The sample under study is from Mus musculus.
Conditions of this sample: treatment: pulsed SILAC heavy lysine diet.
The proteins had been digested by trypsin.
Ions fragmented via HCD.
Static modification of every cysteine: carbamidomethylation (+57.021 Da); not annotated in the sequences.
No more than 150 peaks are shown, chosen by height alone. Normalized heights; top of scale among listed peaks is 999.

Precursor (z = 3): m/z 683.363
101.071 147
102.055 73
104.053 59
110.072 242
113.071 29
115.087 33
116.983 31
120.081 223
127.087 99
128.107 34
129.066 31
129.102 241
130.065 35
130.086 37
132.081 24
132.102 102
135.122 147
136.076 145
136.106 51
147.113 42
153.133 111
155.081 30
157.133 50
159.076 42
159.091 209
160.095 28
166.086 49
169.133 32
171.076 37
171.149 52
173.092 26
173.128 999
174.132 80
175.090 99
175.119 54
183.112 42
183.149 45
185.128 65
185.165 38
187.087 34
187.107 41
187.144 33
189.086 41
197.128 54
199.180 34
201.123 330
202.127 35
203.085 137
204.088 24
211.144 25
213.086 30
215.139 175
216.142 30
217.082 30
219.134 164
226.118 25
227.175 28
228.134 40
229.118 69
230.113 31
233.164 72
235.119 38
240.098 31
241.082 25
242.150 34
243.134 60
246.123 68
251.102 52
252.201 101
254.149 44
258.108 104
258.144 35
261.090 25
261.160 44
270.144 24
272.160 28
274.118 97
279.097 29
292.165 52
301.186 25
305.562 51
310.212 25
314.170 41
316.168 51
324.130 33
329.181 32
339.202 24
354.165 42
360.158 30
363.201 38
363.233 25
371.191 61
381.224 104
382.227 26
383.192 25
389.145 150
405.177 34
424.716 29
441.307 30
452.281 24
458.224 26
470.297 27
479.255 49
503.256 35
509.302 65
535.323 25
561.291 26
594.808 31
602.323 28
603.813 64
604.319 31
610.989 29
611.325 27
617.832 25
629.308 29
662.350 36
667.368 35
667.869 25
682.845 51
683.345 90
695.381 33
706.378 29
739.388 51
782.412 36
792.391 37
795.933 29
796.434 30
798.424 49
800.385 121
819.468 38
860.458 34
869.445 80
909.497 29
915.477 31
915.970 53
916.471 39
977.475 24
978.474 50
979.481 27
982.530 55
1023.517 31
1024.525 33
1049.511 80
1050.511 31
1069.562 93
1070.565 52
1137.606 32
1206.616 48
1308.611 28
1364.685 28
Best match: SLQELLSAHSLSSWGAEVK(+6)
Estimated confidence: very strong
Mods: a heavy SILAC label on K19
Molecular formula: C84[13C]6H144N24O30
Monoisotopic mass: 2047.0681 Da
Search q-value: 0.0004
Protein: Poly [ADP-ribose] polymerase (Parp1, Q921K2)
Position in protein: 469-487
Organism: Mus musculus
Residues whose order the peaks leave open: S1-L2, S7-A8, A16-E17
Explained peaks: 173.128 is a2, 201.123 is b2, 110.072 is Imm-H, 159.091 is Imm-W, 101.071 is Imm-Q, 135.122 is y1-H2O, 153.133 is y1, 258.108 is internal-GAE, 252.201 is y2, 1069.562 is y10, 174.132 is a2 13C, 869.445 is y8, 102.055 is Imm-E, 509.302 is y5, 603.813 is y11++, 371.191 is internal-LQE, 982.530 is y9, 915.970 is y17-NH3++, 1070.565 is y10 13C, 136.106 is y1-NH3, 739.388 is y14++, 1206.616 is y11, 254.149 is internal-LSA-H2O, 183.112 is b2-H2O, 916.471 is y17-NH3++ 13C, 782.412 is y7, 202.127 is b2 13C, 667.368 is b6-NH3, 860.458 is y16++, 695.381 is y6, 329.181 is b3, 915.477 is y17-H2O++, 604.319 is y11++ 13C, 594.808 is y11-H2O++, 240.098 is internal-GAE-H2O, 796.434 is y15++ 13C, 795.933 is y15++, 272.160 is internal-LSA, 160.095 is Imm-W 13C, 1364.685 is y13, 458.224 is b4, 363.233 is y3-H2O, 301.186 is a3, 452.281 is y4